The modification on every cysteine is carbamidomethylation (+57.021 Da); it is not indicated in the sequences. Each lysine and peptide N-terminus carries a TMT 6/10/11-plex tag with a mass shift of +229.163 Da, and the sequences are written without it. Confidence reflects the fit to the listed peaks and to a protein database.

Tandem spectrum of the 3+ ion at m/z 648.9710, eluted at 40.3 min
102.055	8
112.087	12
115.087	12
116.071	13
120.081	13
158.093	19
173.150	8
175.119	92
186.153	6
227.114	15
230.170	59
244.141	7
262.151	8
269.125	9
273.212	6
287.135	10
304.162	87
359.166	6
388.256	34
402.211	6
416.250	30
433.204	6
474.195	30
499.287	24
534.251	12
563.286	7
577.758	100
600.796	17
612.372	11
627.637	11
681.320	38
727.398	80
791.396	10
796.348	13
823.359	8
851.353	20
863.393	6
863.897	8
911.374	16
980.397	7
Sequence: WM(+15.99)IDSRDDFTEER (99%)
Intensity explained: 83%
Cleavages seen: 10 of 12
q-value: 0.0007
From protein: Succinate dehydrogenase [ubiquinone] iron-sulfur subunit, mitochondrial (Sdhb, Q9CQA3)
Measured neutral mass: 1943.891 Da
Residues the ladder does not order: I3-D4, S5-R6
Fragment assignments:
  102.055 imm E
  112.087 imm R-NH3
  120.081 imm F
  158.093 y_1-NH3
  175.119 y_1
  230.170 cleaved tag
  244.141 int. SR
  287.135 y_2-NH3
  304.162 y_2
  359.166 int. DSR
  388.256 a_1
  416.250 b_1
  433.204 y_3
  474.195 int. DSRD
  499.287 b_2-CH4SO
  534.251 y_4
  563.286 b_2
  577.758 y_9²⁺
  612.372 b_3-CH4SO
  627.637 precursor-CH4SO³⁺
  681.320 y_5
  727.398 b_4-CH4SO
  791.396 b_4
  796.348 y_6
  911.374 y_7

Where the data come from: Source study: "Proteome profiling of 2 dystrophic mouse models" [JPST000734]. The sample under study is from Mus musculus. Sample conditions: strain: C57BL/6 background; material: tibialis anterior muscle; health: mixed: healthy and Duchenne muscular dystrophy models; multiplexed genotypes: wild type, mdx, mdx52 (3 mice each); fraction: IEF fraction 21. Proteolysis: trypsin. Fragmentation was carried out by HCD, with Q Exactive as the instrument.